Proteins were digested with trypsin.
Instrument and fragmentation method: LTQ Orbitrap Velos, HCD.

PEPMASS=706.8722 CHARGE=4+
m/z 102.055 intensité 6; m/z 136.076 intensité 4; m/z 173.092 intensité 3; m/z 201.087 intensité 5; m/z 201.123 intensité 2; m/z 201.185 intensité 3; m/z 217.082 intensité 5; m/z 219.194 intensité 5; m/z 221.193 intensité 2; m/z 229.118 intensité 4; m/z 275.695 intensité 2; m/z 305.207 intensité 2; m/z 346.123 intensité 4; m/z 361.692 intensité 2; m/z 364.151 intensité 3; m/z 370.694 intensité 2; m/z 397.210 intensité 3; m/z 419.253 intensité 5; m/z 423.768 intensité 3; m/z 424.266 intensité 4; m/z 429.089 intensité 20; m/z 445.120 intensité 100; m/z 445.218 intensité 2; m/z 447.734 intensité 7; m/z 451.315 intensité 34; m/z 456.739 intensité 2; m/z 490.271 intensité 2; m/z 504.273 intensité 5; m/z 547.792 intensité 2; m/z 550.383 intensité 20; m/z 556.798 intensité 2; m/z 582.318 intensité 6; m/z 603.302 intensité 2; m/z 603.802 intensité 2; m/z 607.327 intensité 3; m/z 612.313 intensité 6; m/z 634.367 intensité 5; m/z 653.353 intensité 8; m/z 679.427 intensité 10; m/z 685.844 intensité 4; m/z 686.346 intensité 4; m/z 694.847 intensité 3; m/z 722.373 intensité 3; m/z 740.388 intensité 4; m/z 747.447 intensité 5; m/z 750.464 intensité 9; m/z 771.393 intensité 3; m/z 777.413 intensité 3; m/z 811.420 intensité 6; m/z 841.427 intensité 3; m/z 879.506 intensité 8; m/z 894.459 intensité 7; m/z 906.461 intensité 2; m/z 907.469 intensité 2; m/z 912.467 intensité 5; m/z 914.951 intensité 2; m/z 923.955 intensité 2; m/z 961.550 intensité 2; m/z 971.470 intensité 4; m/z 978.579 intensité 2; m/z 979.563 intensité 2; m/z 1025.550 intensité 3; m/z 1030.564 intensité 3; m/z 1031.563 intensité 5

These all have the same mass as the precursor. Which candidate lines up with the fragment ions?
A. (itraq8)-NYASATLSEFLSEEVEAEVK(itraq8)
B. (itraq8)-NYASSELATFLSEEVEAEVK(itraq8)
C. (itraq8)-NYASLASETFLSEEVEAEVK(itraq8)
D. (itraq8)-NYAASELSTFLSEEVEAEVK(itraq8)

A, peptide (itraq8)-NYASATLSEFLSEEVEAEVK(itraq8).

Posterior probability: 99%
Fragment assignments:
  451.315 y1
  550.383 y2
  275.695 y2^2
  679.427 y3
  750.464 y4
  879.506 y5
  978.579 y6
  419.253 b1
  582.318 b2
  653.353 b3
  740.388 b4
  811.420 b5
  912.467 b6
  1025.550 b7
  961.550 y6-NH3
  722.373 b4-H2O
  894.459 b6-H2O
  346.123 int. SEE
  364.151 int. SEF
  102.055 immonium E
  136.076 immonium Y
  305.207 tag ion